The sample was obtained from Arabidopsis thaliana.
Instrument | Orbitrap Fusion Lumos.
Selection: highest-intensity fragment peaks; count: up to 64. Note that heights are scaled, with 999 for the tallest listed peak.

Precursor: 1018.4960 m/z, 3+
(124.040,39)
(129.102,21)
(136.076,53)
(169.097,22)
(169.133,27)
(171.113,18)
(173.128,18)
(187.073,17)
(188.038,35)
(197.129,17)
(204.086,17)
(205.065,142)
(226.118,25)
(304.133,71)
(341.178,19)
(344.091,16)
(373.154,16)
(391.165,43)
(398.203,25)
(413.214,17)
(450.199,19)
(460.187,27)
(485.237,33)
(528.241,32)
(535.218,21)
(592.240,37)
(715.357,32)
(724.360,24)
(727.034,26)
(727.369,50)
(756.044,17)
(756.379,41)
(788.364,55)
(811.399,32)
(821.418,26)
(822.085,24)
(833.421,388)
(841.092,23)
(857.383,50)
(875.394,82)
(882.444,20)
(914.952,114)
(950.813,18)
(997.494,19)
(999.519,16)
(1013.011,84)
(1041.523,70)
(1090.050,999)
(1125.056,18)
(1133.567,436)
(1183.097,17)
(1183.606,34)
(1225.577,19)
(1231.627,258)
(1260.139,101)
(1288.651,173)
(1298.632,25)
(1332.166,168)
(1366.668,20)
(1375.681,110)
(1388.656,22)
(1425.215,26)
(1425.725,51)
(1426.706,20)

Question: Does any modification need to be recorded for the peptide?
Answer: Yes, list oxidation on M2.

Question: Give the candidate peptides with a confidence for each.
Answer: GM[+15.9949]VSSGGPVSPGPVYPGGRPGAGGLMPGMPGTR (confidence 99%)

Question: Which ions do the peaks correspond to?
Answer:
- y23²⁺, 1090.050
- y24²⁺, 1133.567
- y18²⁺, 833.421
- y26²⁺, 1231.627
- y28²⁺, 1288.651
- y29²⁺, 1332.166
- b2, 205.065
- y19²⁺, 914.952
- y30²⁺, 1375.681
- y27²⁺, 1260.139
- y21²⁺, 1013.011
- b10, 875.394
- b3, 304.133
- y22²⁺, 1041.523
- b9, 788.364
- immonium Y, 136.076
- y31²⁺ 13C, 1425.725
- b10-H2O, 857.383
- b4, 391.165
- y16²⁺, 756.379
- b7, 592.240
- y25²⁺ 13C, 1183.606
- y7, 715.357
- b7-CH4SO, 528.241
- b10-CH4SO, 811.399
- b5-H2O, 460.187
- internal-PV-CO, 169.133
- y31²⁺, 1425.215
- internal-PGA, 226.118
- y14, 1298.632
- b9-CH4SO, 724.360
- b15, 1388.656
- b6, 535.218
- y30-H2O²⁺, 1366.668
- internal-GPVS, 341.178
- internal-GL, 171.113
- y24-NH3²⁺, 1125.056
- y25²⁺, 1183.097
- internal-PV, 197.129
- y4-NH3, 413.214
- b4-H2O, 373.154

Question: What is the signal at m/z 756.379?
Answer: The m/z 756.379 peak is y16²⁺, meaning the last 16 residues (GRPGAGGLMPGMPGTR), charge 2+.

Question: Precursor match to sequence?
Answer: That is an error of -0.6 ppm, since the calculated m/z is 1018.4966.

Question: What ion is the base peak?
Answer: The peak at m/z 1090.050 is the ion y23²⁺, which here means the last 23 residues (PGPVYPGGRPGAGGLMPGMPGTR), charge 2+.